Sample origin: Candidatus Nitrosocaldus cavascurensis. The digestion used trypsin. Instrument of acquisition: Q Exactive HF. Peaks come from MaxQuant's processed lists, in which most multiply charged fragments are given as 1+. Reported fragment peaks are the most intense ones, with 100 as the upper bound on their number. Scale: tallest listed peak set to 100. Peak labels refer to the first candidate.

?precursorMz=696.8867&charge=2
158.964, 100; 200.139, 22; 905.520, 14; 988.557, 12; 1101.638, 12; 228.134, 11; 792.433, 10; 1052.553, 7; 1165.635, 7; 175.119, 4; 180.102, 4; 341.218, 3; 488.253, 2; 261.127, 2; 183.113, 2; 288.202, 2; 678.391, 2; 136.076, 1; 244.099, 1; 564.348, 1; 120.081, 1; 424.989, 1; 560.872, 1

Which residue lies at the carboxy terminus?
Arginine, symbol R.

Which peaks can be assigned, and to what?
175.119,y1 +R
288.202,y2 +I
564.348,y4 +YL
678.391,y5 +N
792.433,y6 +N
905.520,y7 +I
1052.553,y8 +M[+15.9949]
1165.635,y9 +I
228.134,b2 +NI
341.218,b3 +I
488.253,b4 +M[+15.9949]
988.557,y8-CH4SO
1101.638,y9-CH4SO
200.139,a2
136.076,immonium Y

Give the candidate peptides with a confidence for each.
NIIM[+15.9949]INNYLIR, 99%

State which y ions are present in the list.
y1, y2, y4, y5, y6, y7, y8 and y9.

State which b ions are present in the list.
b2, b3 and b4.